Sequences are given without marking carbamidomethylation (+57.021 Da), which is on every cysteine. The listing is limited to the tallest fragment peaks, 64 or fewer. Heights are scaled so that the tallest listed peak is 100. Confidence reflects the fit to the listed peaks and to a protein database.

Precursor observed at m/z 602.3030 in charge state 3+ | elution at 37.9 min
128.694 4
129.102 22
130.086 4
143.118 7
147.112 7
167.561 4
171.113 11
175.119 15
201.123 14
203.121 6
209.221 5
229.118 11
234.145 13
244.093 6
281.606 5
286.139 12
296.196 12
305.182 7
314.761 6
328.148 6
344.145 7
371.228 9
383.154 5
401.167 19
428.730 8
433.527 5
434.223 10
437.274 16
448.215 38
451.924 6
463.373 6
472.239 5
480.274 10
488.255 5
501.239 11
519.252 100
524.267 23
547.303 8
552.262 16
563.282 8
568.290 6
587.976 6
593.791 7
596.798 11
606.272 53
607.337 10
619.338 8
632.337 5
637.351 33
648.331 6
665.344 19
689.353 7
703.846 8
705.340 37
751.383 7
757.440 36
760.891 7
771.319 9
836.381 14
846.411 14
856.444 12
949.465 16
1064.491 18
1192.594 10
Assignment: IGDIDVKDLMVGDEASK - 99%
Modified residues: none
Calculated monoisotopic mass: 1803.8924 Da
Bond coverage: 14 of 16
Order taken from the database: D5-V6, G12-D13
Marked peaks:
128.694 4 none
129.102 22 y1-H2O
130.086 4 y1-NH3
143.118 7 a2
147.112 7 y1
167.561 4 none
171.113 11 b2
175.119 15 none
201.123 14 none
203.121 6 none
209.221 5 none
229.118 11 none
234.145 13 y2
244.093 6 none
281.606 5 none
286.139 12 b3
296.196 12 none
305.182 7 y3
314.761 6 none
328.148 6 none
344.145 7 int(DID)
371.228 9 none
383.154 5 none
401.167 19 int(GDID)
428.730 8 none
433.527 5 none
434.223 10 y4
437.274 16 none
448.215 38 none
451.924 6 none
463.373 6 none
472.239 5 none
480.274 10 none
488.255 5 int(KDLM)
501.239 11 none
519.252 100 none
524.267 23 none
547.303 8 none
552.262 16 none
563.282 8 none
568.290 6 none
587.976 6 none
593.791 7 none
596.798 11 y11²⁺
606.272 53 y6
607.337 10 none
619.338 8 none
632.337 5 none
637.351 33 none
648.331 6 none
665.344 19 none
689.353 7 none
703.846 8 y13²⁺
705.340 37 y7
751.383 7 y14-H2O²⁺
757.440 36 none
760.891 7 none
771.319 9 none
836.381 14 y8
846.411 14 y16²⁺
856.444 12 b8
949.465 16 y9
1064.491 18 y10
1192.594 10 y11

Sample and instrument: Proteins were digested with trypsin. Instrument | Orbitrap Fusion.